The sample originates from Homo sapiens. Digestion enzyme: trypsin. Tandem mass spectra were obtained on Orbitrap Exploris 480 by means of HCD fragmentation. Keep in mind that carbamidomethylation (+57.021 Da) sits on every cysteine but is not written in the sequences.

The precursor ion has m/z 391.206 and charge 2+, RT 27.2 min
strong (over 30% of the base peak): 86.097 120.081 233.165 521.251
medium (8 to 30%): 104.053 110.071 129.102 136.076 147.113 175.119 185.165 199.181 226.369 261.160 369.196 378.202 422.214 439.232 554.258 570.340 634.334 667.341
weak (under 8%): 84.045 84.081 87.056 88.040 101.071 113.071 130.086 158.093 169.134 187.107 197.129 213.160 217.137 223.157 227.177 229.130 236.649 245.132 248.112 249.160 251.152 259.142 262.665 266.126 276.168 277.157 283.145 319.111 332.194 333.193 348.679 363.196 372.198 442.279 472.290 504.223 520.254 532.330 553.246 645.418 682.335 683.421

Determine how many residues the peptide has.
7 residues long.

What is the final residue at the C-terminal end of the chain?
The residue is arginine (R).

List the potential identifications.
* FLMGSAR - probable, 90%

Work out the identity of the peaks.
immonium L/I (86.097), immonium M (104.053), immonium F (120.081), y1-NH3 (158.093), y1 (175.119), int(LM-CO) (217.137), y2-NH3 (229.130), a2 (233.165), int(LM) (245.132), b2 (261.160), y3 (333.193), y4-H2O (372.198), y5-NH3 (504.223), y5 (521.251), y6 (634.334)

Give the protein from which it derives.
Transmembrane and coiled-coil domain-containing protein 3 (TMCO3, Q6UWJ1), residues 398 to 404.

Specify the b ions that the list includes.
b2.

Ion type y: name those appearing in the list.
y1, y3, y5 and y6.